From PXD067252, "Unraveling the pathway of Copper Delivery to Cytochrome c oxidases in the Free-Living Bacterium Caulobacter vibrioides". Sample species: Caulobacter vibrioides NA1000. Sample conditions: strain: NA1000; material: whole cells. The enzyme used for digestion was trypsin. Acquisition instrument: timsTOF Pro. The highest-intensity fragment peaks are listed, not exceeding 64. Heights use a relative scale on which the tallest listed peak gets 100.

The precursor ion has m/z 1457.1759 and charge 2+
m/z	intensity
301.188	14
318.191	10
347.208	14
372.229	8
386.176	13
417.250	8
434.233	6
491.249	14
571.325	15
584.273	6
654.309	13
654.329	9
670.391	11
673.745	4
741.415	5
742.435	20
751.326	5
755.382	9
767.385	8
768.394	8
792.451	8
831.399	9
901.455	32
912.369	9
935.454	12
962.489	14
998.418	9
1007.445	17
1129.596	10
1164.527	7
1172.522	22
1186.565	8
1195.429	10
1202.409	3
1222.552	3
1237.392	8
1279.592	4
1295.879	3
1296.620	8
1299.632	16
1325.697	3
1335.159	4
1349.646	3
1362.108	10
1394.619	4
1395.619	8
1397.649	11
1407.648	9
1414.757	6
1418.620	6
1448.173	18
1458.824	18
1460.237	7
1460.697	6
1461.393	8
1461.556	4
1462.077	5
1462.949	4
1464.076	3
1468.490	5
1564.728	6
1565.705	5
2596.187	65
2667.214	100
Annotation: 301.188 = y3-H2O; 491.249 = y5; 571.325 = b6; 654.309 = y6; 670.391 = b7; 741.415 = b8; 767.385 = y7; 768.394 = y7 isotope; 901.455 = b9; 935.454 = y9-H2O; 998.418 = y19-NH3++; 1186.565 = b12; 1279.592 = y12; 1349.646 = b13; 1394.619 = y13; 1448.173 = precursor-H2O++; 1564.728 = y15; 2596.187 = y25; 2667.214 = y26
Putative peptide: FVAPGVVAC[Carbamidomethyl]PMGYGLDDPNADIYGDTAK
Confidence: highly likely, 90%
Alternatives: -
Modified residues: carbamidomethylation on C9; Elemental formula: C129H193N31O42S2; Calculated monoisotopic mass: 2912.3361 Da; Precursor error: +0.4 ppm; Share of listed intensity explained: 48%; Backbone bonds with an ion: 13 of 27; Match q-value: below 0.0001; Source protein: Porphyromonas-type peptidyl-arginine deiminase (CCNA_00211, A0A0H3C5E1); Protein positions: 210-237; Measured neutral mass: 2912.337 Da; Residues the ladder does not order: F1-V2, P4-V6, P10-G12, G14-L15, D17-D21, G24-K28